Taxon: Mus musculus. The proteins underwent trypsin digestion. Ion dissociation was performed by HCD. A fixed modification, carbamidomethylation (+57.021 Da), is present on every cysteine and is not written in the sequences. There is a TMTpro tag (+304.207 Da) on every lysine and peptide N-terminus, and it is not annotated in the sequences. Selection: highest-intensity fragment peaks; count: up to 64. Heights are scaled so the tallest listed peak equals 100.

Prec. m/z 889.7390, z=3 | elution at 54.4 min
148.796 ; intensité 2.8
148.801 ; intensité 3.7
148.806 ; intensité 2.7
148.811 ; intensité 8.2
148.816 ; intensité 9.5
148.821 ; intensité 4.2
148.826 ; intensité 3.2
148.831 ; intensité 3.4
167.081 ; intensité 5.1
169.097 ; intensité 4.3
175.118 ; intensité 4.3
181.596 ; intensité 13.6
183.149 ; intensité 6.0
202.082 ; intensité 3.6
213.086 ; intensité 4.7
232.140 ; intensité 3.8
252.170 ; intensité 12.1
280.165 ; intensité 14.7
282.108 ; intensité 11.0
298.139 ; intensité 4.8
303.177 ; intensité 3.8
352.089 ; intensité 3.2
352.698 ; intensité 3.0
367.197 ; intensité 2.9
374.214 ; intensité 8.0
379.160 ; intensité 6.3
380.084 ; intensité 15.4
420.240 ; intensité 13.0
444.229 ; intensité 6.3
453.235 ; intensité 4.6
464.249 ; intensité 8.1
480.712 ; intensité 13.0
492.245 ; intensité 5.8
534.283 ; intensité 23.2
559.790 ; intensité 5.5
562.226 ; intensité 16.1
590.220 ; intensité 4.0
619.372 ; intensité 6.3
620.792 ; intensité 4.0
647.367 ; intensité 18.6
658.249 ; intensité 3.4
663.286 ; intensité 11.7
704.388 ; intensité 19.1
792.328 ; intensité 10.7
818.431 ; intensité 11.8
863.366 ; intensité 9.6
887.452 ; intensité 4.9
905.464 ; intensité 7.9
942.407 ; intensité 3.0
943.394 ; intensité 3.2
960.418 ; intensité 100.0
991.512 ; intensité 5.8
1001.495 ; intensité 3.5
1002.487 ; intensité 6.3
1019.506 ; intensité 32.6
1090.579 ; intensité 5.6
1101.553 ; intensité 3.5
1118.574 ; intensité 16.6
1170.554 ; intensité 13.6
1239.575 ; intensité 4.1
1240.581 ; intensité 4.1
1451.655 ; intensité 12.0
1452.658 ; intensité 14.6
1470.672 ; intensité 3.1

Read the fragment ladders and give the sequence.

At charge 3+, a precursor m/z of 889.7390 gives a neutral mass of 2666.195 Da.

Starting from water plus a proton (19.018), the y series reads from the C-terminus:
y1 175.118: +156.100 = R
y2 232.140: +57.022 = G
y3 303.177: +71.037 = A
y4 374.214: +71.037 = A
y6 663.286: +289.072 = maybe C(+57.02) + E; order not shown
y7 792.328: +129.042 = E
y8 863.366: +71.038 = A
y9 960.418: +97.052 = P
y11 1170.554: +210.136 = maybe L/I + P; order not shown
Beyond the last y ion, up to the whole peptide (MH+): 1496.65 = residues not identified by this step

b series read N-terminus first; origin at a proton (1.007):
b1 420.240: +419.233 = D with the terminal +304.21
b2 534.283: +114.043 = N
b3 647.367: +113.084 = L/I
b4 704.388: +57.021 = G
b5 818.431: +114.043 = N
b6 905.464: +87.033 = S
b7 1019.506: +114.042 = N
b8 1118.574: +99.068 = V

b 1118.574 plus y 1170.554 differs from the neutral mass plus two protons by 379.08 = residues not identified by this step

So far the sequence reads DNLGNSNV<379.08><210.136>PAE<289.072>AAGR, with masses in place of the unread parts. Read L as L or I.

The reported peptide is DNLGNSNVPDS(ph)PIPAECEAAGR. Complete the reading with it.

PDS(ph) accounts for the 379.08 gap (calc. 379.078).
PI accounts for the 210.136 gap (calc. 210.137).
C(cam)E accounts for the 289.072 gap (calc. 289.073).
Peptide mass: 2666.197 Da (calculated).

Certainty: 99%
Labelled peaks: y9 960.418, b7 1019.506, b2 534.283, b4 704.388, b3 647.367, b8 1118.574, internal PDS(ph) 380.084, y14-H3PO4 isotope 1452.658, y11 1170.554, y9 2+ 480.712, b1 420.240, y14-H3PO4 1451.655, b5 818.431, y6 663.286, y7 792.328, y8 863.366, y4 374.214, b6 905.464, a3 619.372, b7-NH3 1002.487, a7 991.512, a8 1090.579, b6-H2O 887.452, internal PAE 298.139, internal PD 213.086, y1 175.118, internal PA 169.097, y12-H3PO4 isotope 1240.581, y12-H3PO4 1239.575, internal PDS(ph)PI 590.220, y2 232.140, y3 303.177, internal NS 202.082, b7-H2O 1001.495, b8-NH3 1101.553, internal PAECEA 658.249, y9-NH3 943.394, y9-H2O 942.407